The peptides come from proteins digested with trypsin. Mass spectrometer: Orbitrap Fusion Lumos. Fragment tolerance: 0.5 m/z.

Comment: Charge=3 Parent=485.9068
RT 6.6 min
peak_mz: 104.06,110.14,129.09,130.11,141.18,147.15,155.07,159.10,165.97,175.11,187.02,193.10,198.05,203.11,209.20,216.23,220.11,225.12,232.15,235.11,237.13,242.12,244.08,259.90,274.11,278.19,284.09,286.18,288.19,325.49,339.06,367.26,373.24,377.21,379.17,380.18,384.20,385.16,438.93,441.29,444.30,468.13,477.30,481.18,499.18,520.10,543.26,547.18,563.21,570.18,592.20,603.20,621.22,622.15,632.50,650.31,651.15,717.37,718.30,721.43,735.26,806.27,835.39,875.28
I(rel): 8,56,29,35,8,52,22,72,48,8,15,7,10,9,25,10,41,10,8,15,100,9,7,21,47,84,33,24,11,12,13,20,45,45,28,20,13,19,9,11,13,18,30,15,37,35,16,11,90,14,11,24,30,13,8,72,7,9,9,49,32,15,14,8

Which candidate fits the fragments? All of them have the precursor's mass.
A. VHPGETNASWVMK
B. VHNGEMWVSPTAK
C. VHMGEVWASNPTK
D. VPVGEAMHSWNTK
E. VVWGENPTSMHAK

A

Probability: 0.99
Peak annotations:
  147.15 y1
  278.19 y2
  377.21 y3
  563.21 y4
  650.31 y5
  721.43 y6
  835.39 y7
  237.13 b2
  520.10 b5
  621.22 b6
  735.26 b7
  806.27 b8
  129.09 y1-H2O
  209.20 a2
  104.06 imm. M
  110.14 imm. H
  159.10 imm. W
  622.15 b6+i
  651.15 y5+i